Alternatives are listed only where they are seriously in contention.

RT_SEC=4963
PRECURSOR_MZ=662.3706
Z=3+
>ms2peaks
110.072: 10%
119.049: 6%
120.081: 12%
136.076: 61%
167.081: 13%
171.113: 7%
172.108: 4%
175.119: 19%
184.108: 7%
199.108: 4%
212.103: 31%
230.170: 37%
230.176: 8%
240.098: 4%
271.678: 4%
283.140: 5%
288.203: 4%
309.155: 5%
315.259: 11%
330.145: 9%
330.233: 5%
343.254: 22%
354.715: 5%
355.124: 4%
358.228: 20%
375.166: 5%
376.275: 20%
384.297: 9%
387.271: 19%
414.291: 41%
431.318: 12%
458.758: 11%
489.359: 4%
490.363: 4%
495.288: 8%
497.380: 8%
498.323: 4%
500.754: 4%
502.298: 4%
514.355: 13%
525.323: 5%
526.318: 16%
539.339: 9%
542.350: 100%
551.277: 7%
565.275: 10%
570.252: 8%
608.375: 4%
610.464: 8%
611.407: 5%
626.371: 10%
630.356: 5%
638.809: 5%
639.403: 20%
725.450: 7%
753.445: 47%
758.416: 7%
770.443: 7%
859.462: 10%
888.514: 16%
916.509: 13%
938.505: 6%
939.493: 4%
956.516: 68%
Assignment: (tmt)-IAQPNYIPTQQDVLR
Probability: 99%
Modified residues: a TMT 6/10/11-plex tag on the N-terminus | Elemental formula: C86[13C]4H146N23[15N]O26 | Precursor error: -2.3 ppm | Explained intensity: 69% | Bonds covered: 14 of 14 | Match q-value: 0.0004 | Source protein: Guanine nucleotide-binding protein G(i) subunit alpha-1 (GNAI1, P63096) | Measured neutral mass: 1984.090 Da | Residues whose order the peaks leave open: none
Labelled peaks: 136.076 -> imm Y, 171.113 -> int(PT-28), 175.119 -> y1, 184.108 -> int(PN-28), 199.108 -> int(PT), 212.103 -> int(PN), 230.170 -> tag ion, 288.203 -> y2, 315.259 -> a1, 343.254 -> b1, 375.166 -> int(PNY), 387.271 -> y3, 414.291 -> b2, 502.298 -> y4, 514.355 -> a3, 525.323 -> b3-17, 542.350 -> b3, 570.252 -> int(PTQQD), 611.407 -> a4, 630.356 -> y5, 639.403 -> b4, 725.450 -> a5, 753.445 -> b5, 758.416 -> y6, 859.462 -> y7, 888.514 -> a6, 916.509 -> b6, 938.505 -> y8-18, 939.493 -> y8-17, 956.516 -> y8

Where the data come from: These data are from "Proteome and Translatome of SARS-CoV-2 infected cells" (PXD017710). Species: Homo sapiens. Digestion: trypsin. Instrument: Q Exactive HF (fragmentation by HCD).